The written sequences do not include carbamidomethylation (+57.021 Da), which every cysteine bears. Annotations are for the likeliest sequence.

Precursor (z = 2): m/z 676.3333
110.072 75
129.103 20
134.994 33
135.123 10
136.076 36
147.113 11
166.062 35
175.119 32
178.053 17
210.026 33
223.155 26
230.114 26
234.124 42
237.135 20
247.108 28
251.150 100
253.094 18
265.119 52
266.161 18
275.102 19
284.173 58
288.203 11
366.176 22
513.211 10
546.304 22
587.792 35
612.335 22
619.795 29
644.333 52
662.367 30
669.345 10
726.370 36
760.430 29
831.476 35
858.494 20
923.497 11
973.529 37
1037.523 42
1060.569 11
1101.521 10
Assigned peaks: [(110.072, "H immonium"), (175.119, "y1+"), (223.155, "a2+"), (251.150, "b2+"), (288.203, "y2+"), (366.176, "b3+"), (513.211, "b4+"), (587.792, "y10-CH4SO++"), (619.795, "y10++"), (644.333, "precursor-CH4SO++"), (669.345, "y5+"), (726.370, "y6+"), (1037.523, "y9-CH4SO+"), (1101.521, "y9+")]
Peptide matches:
* LHDM(ox)LGPHM(ox)LR (0.99)
PTMs: oxidation on M4 and oxidation on M9
Chemical formula: C57H94N18O16S2
Precursor mass error: -1.2 ppm
Explained intensity: 41%
Bond coverage: 8 of 10
Species: Mus musculus
Stretches of unproven order: P7-M9

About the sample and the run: The sample analysed here came from Mus musculus. The peptides result from digestion with trypsin. These are HCD spectra acquired on LTQ Orbitrap Velos.